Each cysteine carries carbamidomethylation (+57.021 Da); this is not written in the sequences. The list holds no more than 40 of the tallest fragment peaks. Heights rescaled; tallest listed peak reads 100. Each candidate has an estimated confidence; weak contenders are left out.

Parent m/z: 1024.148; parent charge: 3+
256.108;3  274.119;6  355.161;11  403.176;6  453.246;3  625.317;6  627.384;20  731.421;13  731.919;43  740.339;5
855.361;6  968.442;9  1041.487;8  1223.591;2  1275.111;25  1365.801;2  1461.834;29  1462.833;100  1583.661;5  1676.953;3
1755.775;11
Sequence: WSFTPEQIAAAIATGDEWQLDDANGAHR (90%)
Calculated monoisotopic mass: 3069.4217 Da
Cleavages seen: 9 of 27
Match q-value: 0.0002
Species: Pseudomonas putida
Residues whose order the peaks leave open: W1-S2, F3-T4, P5-I8, A9-I12, A13-T14, G15-Q19, A23-R28
Peaks accounted for:
256.108;3 [b2-H2O]  274.119;6 [b2]  355.161;11 [int(PEQ)]  403.176;6 [b3-H2O]  453.246;3 [n/a]  625.317;6 [y6]  627.384;20 [n/a]  731.421;13 [n/a]  731.919;43 [n/a]  740.339;5 [y7]
855.361;6 [y8]  968.442;9 [y9]  1041.487;8 [y20²⁺]  1223.591;2 [n/a]  1275.111;25 [y24²⁺]  1365.801;2 [n/a]  1461.834;29 [n/a]  1462.833;100 [n/a]  1583.661;5 [y14]  1676.953;3 [n/a]
1755.775;11 [y16]

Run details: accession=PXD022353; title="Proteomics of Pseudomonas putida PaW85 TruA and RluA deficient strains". The sample is from Pseudomonas putida KT2440. Recorded for this sample: strain: PaW85 (KT2440 isogenic); material: whole cells; genotype: rluA deletion; medium: M9 glucose + casamino acids; time: mid-log phase. Proteolysis was carried out with trypsin. Instrument of acquisition: LTQ Orbitrap XL.